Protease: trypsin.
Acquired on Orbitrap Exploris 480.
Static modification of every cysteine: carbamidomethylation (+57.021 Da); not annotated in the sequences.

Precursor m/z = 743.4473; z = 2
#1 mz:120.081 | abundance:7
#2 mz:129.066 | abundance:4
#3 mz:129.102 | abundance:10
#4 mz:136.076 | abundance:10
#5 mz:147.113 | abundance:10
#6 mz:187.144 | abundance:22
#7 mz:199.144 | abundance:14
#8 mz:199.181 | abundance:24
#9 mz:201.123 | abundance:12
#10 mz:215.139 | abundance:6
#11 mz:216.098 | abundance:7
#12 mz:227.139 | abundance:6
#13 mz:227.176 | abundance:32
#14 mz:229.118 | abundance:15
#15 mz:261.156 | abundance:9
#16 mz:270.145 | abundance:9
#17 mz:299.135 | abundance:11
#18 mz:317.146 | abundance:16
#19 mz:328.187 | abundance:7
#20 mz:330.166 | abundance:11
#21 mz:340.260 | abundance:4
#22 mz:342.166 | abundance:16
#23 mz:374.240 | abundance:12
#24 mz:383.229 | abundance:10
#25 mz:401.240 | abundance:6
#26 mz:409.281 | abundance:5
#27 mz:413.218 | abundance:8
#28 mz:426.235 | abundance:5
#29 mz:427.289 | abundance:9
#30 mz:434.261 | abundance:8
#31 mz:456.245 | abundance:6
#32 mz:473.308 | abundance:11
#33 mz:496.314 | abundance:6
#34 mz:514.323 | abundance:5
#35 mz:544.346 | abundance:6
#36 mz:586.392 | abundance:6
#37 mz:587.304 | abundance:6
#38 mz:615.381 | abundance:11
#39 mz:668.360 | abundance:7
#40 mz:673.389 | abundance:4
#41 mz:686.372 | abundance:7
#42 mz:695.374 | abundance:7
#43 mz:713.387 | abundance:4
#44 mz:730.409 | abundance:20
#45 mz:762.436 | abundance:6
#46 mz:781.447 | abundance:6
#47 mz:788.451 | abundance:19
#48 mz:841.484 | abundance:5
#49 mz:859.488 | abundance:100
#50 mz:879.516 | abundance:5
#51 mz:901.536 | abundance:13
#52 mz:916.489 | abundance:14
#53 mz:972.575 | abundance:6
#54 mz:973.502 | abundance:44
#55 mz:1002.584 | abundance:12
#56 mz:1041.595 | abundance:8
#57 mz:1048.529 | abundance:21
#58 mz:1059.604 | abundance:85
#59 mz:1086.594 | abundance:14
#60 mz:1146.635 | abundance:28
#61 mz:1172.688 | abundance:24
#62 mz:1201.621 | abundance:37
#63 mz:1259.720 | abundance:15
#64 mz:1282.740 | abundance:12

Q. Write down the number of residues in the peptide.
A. A total of 15 residues.

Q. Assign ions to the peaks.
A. 147.11 = y1, 434.26 = y4, 762.44 = y8, 859.49 = y9, 972.58 = y10, 1059.60 = y11, 1146.64 = y12, 1259.72 = y13, 227.18 = b2, 340.26 = b3, 427.29 = b4, 514.32 = b5, 129.10 = y1-H2O, 841.48 = y9-H2O, 1041.60 = y11-H2O, 409.28 = b4-H2O, 496.31 = b5-H2O, 199.18 = a2, 401.24 = internal LLSS, 426.24 = internal PGTAV

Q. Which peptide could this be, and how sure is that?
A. ILLSSLPGTAVTSVK (99%)

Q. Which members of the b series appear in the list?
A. b2, b3, b4 and b5.